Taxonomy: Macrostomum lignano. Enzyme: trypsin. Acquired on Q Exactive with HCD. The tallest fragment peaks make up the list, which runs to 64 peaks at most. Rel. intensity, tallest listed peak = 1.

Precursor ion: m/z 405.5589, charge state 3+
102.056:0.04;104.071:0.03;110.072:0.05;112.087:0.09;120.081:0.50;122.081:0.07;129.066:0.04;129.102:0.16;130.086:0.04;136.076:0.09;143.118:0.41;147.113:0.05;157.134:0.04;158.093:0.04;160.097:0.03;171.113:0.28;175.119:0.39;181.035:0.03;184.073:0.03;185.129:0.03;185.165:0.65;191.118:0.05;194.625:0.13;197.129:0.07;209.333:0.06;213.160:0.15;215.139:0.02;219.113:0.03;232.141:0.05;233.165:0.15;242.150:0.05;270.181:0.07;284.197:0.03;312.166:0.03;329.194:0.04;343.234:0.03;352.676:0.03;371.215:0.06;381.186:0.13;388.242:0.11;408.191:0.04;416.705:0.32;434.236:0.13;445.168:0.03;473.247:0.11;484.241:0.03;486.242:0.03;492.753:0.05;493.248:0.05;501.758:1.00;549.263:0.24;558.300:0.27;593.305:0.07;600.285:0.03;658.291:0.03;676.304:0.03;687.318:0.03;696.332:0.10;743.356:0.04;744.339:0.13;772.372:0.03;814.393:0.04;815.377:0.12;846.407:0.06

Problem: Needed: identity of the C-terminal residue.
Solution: That is arginine (R).

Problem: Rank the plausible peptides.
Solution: VLGLAGSNDGRR
Certainty: 0.99

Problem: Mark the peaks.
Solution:
ion	m/z
immonium R-NH3	112.087
int(AG)	129.066
int(LG-CO)	143.118
int(LA-CO)	157.134
y1-NH3	158.093
int(LG)	171.113
y1	175.119
int(LA)	185.129
a2	185.165
y3(2+)	194.625
b2	213.160
int(GLA)	242.150
b3	270.181
int(LGL)	284.197
y6(2+)	352.676
y3-NH3	371.215
y7(2+)	381.186
y3	388.242
y8-NH3(2+)	408.191
y8(2+)	416.705
y9(2+)	473.247
y4-NH3	486.242
y10-H2O(2+)	492.753
y10-NH3(2+)	493.248
y10(2+)	501.758
y11(2+)	558.300
y5-NH3	600.285
y6-NH3	687.318
y7-H2O	743.356
y7-NH3	744.339
y8-H2O	814.393
y8-NH3	815.377

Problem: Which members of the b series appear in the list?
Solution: b2 and b3.

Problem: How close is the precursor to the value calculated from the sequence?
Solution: Taking 405.5582 as the calculated m/z, the error equals +1.8 ppm.

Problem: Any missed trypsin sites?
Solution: 1, after R11.